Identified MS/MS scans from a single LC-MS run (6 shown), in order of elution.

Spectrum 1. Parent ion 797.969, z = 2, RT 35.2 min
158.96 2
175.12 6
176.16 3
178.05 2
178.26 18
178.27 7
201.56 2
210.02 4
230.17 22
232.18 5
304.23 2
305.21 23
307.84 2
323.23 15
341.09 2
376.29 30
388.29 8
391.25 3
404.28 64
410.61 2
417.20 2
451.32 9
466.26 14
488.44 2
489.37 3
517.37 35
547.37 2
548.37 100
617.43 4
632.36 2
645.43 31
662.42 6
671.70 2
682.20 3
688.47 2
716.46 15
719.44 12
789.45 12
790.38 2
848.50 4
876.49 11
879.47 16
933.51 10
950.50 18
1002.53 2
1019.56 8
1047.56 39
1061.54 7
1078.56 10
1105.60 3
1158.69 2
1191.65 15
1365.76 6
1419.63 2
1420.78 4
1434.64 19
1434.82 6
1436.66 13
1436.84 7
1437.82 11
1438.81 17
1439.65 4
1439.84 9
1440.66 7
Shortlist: {"[+304.2071]-VIQAC[+57.0215]GNPK[+304.2071]": 0.99}
Ion assignments:
158.96 2 unassigned
175.12 6 unassigned
176.16 3 unassigned
178.05 2 unassigned
178.26 18 unassigned
178.27 7 unassigned
201.56 2 unassigned
210.02 4 unassigned
230.17 22 unassigned
232.18 5 unassigned
304.23 2 unassigned
305.21 23 intact tag
307.84 2 unassigned
323.23 15 unassigned
341.09 2 unassigned
376.29 30 a1+
388.29 8 unassigned
391.25 3 unassigned
404.28 64 b1+
410.61 2 unassigned
417.20 2 unassigned
451.32 9 y1+
466.26 14 unassigned
488.44 2 unassigned
489.37 3 a2+
517.37 35 b2+
547.37 2 unassigned
548.37 100 y2+
617.43 4 a3+
632.36 2 unassigned
645.43 31 b3+
662.42 6 y3+
671.70 2 unassigned
682.20 3 unassigned
688.47 2 unassigned
716.46 15 b4+
719.44 12 y4+
789.45 12 precursor-NH3++
790.38 2 unassigned
848.50 4 a5+
876.49 11 b5+
879.47 16 y5+
933.51 10 b6+
950.50 18 y6+
1002.53 2 unassigned
1019.56 8 a7+
1047.56 39 b7+
1061.54 7 y7-NH3+
1078.56 10 y7+
1105.60 3 unassigned
1158.69 2 unassigned
1191.65 15 y8+
1365.76 6 unassigned
1419.63 2 unassigned
1420.78 4 unassigned
1434.64 19 unassigned
1434.82 6 unassigned
1436.66 13 unassigned
1436.84 7 unassigned
1437.82 11 unassigned
1438.81 17 unassigned
1439.65 4 unassigned
1439.84 9 unassigned
1440.66 7 unassigned

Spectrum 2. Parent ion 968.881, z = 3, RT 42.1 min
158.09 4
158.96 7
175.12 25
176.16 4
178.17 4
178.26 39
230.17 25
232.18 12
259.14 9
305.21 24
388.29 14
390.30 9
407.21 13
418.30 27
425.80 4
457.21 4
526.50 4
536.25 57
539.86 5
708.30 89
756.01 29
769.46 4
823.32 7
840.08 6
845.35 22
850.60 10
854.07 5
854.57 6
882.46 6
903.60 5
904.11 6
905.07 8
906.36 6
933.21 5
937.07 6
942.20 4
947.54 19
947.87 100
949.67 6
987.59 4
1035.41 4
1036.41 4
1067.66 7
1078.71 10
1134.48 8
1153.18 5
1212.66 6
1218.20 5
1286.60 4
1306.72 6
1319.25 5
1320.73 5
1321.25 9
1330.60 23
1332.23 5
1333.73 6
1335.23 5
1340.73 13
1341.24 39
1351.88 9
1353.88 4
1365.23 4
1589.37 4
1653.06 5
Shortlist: {"[+304.2071]-IK[+304.2071]VEK[+304.2071]PVVEM[+15.9949]DGDEMTR": 0.90}
Ion assignments:
158.09 4 y1-NH3+
158.96 7 unassigned
175.12 25 y1+
176.16 4 unassigned
178.17 4 unassigned
178.26 39 unassigned
230.17 25 unassigned
232.18 12 unassigned
259.14 9 y2-NH3+
305.21 24 intact tag
388.29 14 unassigned
390.30 9 a1+
407.21 13 y3+
418.30 27 b1+
425.80 4 b2++
457.21 4 unassigned
526.50 4 unassigned
536.25 57 y4+
539.86 5 b4++
708.30 89 y6+
756.01 29 b5++
769.46 4 unassigned
823.32 7 y7+
840.08 6 unassigned
845.35 22 unassigned
850.60 10 b2+
854.07 5 b7++
854.57 6 b7++ M+1
882.46 6 unassigned
903.60 5 b8++
904.11 6 unassigned
905.07 8 unassigned
906.36 6 y8-CH4SO+
933.21 5 unassigned
937.07 6 unassigned
942.20 4 unassigned
947.54 19 precursor-CH4SO+++
947.87 100 unassigned
949.67 6 b3+
987.59 4 unassigned
1035.41 4 y9-CH4SO+
1036.41 4 y9-CH4SO+ M+1
1067.66 7 unassigned
1078.71 10 b4+
1134.48 8 y10-CH4SO+
1153.18 5 unassigned
1212.66 6 unassigned
1218.20 5 unassigned
1286.60 4 unassigned
1306.72 6 b15-NH3++
1319.25 5 unassigned
1320.73 5 unassigned
1321.25 9 unassigned
1330.60 23 y12-CH4SO+
1332.23 5 unassigned
1333.73 6 unassigned
1335.23 5 unassigned
1340.73 13 unassigned
1341.24 39 unassigned
1351.88 9 unassigned
1353.88 4 unassigned
1365.23 4 unassigned
1589.37 4 unassigned
1653.06 5 unassigned

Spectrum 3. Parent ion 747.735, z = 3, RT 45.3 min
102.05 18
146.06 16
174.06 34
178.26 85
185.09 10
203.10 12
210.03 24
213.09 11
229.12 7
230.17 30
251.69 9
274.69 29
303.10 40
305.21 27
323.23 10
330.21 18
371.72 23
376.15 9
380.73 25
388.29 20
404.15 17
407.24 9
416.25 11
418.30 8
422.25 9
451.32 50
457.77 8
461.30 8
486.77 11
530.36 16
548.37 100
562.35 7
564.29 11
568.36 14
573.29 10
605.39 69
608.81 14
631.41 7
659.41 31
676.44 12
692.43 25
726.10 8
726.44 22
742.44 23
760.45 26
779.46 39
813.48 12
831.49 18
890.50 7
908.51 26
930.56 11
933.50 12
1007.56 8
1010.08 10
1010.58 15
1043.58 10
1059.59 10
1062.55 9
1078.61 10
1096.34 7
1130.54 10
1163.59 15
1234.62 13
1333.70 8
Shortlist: {"[+42.0106]-METPK[+304.2071]ETAVESSGPK[+304.2071]": 0.99}
Ion assignments:
102.05 18 immonium E
146.06 16 a1+
174.06 34 b1+
178.26 85 unassigned
185.09 10 unassigned
203.10 12 unassigned
210.03 24 unassigned
213.09 11 unassigned
229.12 7 int. VE
230.17 30 unassigned
251.69 9 unassigned
274.69 29 y2++
303.10 40 b2+
305.21 27 intact tag
323.23 10 unassigned
330.21 18 unassigned
371.72 23 unassigned
376.15 9 a3+
380.73 25 unassigned
388.29 20 unassigned
404.15 17 b3+
407.24 9 unassigned
416.25 11 unassigned
418.30 8 unassigned
422.25 9 unassigned
451.32 50 y1+
457.77 8 unassigned
461.30 8 unassigned
486.77 11 unassigned
530.36 16 y2-H2O+
548.37 100 y2+
562.35 7 int. K[+304.2071]E
564.29 11 unassigned
568.36 14 unassigned
573.29 10 b7-H2O++
605.39 69 y3+
608.81 14 b8-H2O++
631.41 7 int. TPK[+304.2071]
659.41 31 int. PK[+304.2071]E
676.44 12 unassigned
692.43 25 y4+
726.10 8 unassigned
726.44 22 unassigned
742.44 23 unassigned
760.45 26 int. ETPK[+304.2071]
779.46 39 y5+
813.48 12 unassigned
831.49 18 int. PK[+304.2071]ETA
890.50 7 y6-H2O+
908.51 26 y6+
930.56 11 int. PK[+304.2071]ETAV
933.50 12 b5+
1007.56 8 y7+
1010.08 10 unassigned
1010.58 15 unassigned
1043.58 10 unassigned
1059.59 10 unassigned
1062.55 9 b6+
1078.61 10 y8+
1096.34 7 unassigned
1130.54 10 unassigned
1163.59 15 b7+
1234.62 13 b8+
1333.70 8 b9+

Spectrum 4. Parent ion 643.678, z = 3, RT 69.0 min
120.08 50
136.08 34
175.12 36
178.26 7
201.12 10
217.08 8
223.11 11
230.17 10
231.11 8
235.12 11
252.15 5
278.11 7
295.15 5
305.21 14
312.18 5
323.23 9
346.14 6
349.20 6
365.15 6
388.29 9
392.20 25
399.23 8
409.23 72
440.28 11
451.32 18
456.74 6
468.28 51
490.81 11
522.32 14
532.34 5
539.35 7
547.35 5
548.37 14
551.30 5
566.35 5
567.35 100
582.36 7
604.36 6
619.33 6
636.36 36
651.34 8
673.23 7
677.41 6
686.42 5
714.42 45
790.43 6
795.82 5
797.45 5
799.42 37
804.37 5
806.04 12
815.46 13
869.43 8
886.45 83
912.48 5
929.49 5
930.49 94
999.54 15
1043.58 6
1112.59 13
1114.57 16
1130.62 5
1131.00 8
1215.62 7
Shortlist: {"[+304.2071]-YVFTDISYNIPHR": 0.99}
Ion assignments:
120.08 50 immonium F
136.08 34 immonium Y
175.12 36 y1+
178.26 7 unassigned
201.12 10 int. IS
217.08 8 int. TD
223.11 11 unassigned
230.17 10 unassigned
231.11 8 unassigned
235.12 11 int. PH
252.15 5 unassigned
278.11 7 int. YN
295.15 5 y2-NH3+
305.21 14 intact tag
312.18 5 y2+
323.23 9 unassigned
346.14 6 unassigned
349.20 6 unassigned
365.15 6 int. SYN
388.29 9 unassigned
392.20 25 y3-NH3+
399.23 8 unassigned
409.23 72 y3+
440.28 11 a1+
451.32 18 unassigned
456.74 6 unassigned
468.28 51 b1+
490.81 11 unassigned
522.32 14 y4+
532.34 5 unassigned
539.35 7 a2+
547.35 5 unassigned
548.37 14 unassigned
551.30 5 unassigned
566.35 5 unassigned
567.35 100 b2+
582.36 7 unassigned
604.36 6 unassigned
619.33 6 y5-NH3+
636.36 36 y5+
651.34 8 unassigned
673.23 7 unassigned
677.41 6 unassigned
686.42 5 a3+
714.42 45 b3+
790.43 6 unassigned
795.82 5 unassigned
797.45 5 b4-H2O+
799.42 37 y6+
804.37 5 unassigned
806.04 12 unassigned
815.46 13 b4+
869.43 8 y7-NH3+
886.45 83 y7+
912.48 5 b5-H2O+
929.49 5 unassigned
930.49 94 b5+
999.54 15 y8+
1043.58 6 b6+
1112.59 13 b7-H2O+
1114.57 16 y9+
1130.62 5 unassigned
1131.00 8 unassigned
1215.62 7 y10+

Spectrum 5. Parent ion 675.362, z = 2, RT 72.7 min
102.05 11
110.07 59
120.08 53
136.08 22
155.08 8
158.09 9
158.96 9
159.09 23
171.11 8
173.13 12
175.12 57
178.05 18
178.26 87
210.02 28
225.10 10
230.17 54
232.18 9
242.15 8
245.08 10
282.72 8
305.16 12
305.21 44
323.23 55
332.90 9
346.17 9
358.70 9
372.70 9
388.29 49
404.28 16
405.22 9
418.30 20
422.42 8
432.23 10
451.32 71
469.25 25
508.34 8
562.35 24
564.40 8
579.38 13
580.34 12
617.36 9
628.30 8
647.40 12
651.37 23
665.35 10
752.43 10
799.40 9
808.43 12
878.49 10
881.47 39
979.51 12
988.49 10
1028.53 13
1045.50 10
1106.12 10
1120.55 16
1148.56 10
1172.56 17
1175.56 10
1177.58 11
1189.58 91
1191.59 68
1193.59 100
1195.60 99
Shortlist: {"[+304.2071]-GFAATEFFR": 0.99}
Ion assignments:
102.05 11 immonium E
110.07 59 unassigned
120.08 53 immonium F
136.08 22 unassigned
155.08 8 unassigned
158.09 9 y1-NH3+
158.96 9 unassigned
159.09 23 unassigned
171.11 8 unassigned
173.13 12 unassigned
175.12 57 y1+
178.05 18 unassigned
178.26 87 unassigned
210.02 28 unassigned
225.10 10 unassigned
230.17 54 unassigned
232.18 9 unassigned
242.15 8 unassigned
245.08 10 unassigned
282.72 8 unassigned
305.16 12 y2-NH3+
305.21 44 intact tag
323.23 55 unassigned
332.90 9 unassigned
346.17 9 unassigned
358.70 9 unassigned
372.70 9 unassigned
388.29 49 unassigned
404.28 16 unassigned
405.22 9 unassigned
418.30 20 unassigned
422.42 8 unassigned
432.23 10 unassigned
451.32 71 unassigned
469.25 25 y3+
508.34 8 unassigned
562.35 24 unassigned
564.40 8 unassigned
579.38 13 unassigned
580.34 12 b3+
617.36 9 unassigned
628.30 8 unassigned
647.40 12 unassigned
651.37 23 b4+
665.35 10 unassigned
752.43 10 b5+
799.40 9 unassigned
808.43 12 unassigned
878.49 10 unassigned
881.47 39 b6+
979.51 12 unassigned
988.49 10 y8+
1028.53 13 b7+
1045.50 10 unassigned
1106.12 10 unassigned
1120.55 16 unassigned
1148.56 10 unassigned
1172.56 17 unassigned
1175.56 10 unassigned
1177.58 11 unassigned
1189.58 91 unassigned
1191.59 68 unassigned
1193.59 100 unassigned
1195.60 99 unassigned

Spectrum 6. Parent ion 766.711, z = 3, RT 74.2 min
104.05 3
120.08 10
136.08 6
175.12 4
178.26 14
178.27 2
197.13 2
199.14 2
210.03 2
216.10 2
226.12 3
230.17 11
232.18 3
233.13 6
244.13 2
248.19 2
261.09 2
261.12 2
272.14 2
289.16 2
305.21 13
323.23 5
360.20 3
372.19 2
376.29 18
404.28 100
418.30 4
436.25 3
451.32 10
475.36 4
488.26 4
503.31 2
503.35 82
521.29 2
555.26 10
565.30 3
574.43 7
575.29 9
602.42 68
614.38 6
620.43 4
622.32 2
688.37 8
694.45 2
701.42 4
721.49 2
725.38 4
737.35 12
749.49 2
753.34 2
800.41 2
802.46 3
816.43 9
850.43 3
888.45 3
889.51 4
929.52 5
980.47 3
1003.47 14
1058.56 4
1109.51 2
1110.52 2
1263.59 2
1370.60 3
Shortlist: {"[+304.2071]-MEGDLNEM[+15.9949]EIQLSQANR": 0.90}
Ion assignments:
104.05 3 immonium M
120.08 10 unassigned
136.08 6 unassigned
175.12 4 y1+
178.26 14 unassigned
178.27 2 unassigned
197.13 2 unassigned
199.14 2 unassigned
210.03 2 unassigned
216.10 2 unassigned
226.12 3 unassigned
230.17 11 unassigned
232.18 3 unassigned
233.13 6 unassigned
244.13 2 unassigned
248.19 2 unassigned
261.09 2 unassigned
261.12 2 unassigned
272.14 2 y2-NH3+
289.16 2 y2+
305.21 13 intact tag
323.23 5 unassigned
360.20 3 y3+
372.19 2 unassigned
376.29 18 unassigned
404.28 100 unassigned
418.30 4 unassigned
436.25 3 b1+
451.32 10 unassigned
475.36 4 unassigned
488.26 4 y4+
503.31 2 unassigned
503.35 82 unassigned
521.29 2 unassigned
555.26 10 unassigned
565.30 3 b2+
574.43 7 unassigned
575.29 9 y5+
602.42 68 unassigned
614.38 6 unassigned
620.43 4 unassigned
622.32 2 b3+
688.37 8 y6+
694.45 2 unassigned
701.42 4 unassigned
721.49 2 unassigned
725.38 4 unassigned
737.35 12 b4+
749.49 2 unassigned
753.34 2 unassigned
800.41 2 unassigned
802.46 3 unassigned
816.43 9 y7+
850.43 3 b5+
888.45 3 unassigned
889.51 4 unassigned
929.52 5 y8+
980.47 3 unassigned
1003.47 14 unassigned
1058.56 4 y9+
1109.51 2 unassigned
1110.52 2 unassigned
1263.59 2 unassigned
1370.60 3 unassigned

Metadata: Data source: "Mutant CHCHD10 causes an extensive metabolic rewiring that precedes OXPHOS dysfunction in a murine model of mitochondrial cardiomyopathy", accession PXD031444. Organism: Mus musculus. The sample: material: heart. Enzyme: trypsin. Spectra from Orbitrap Fusion Lumos, fragmentation method HCD.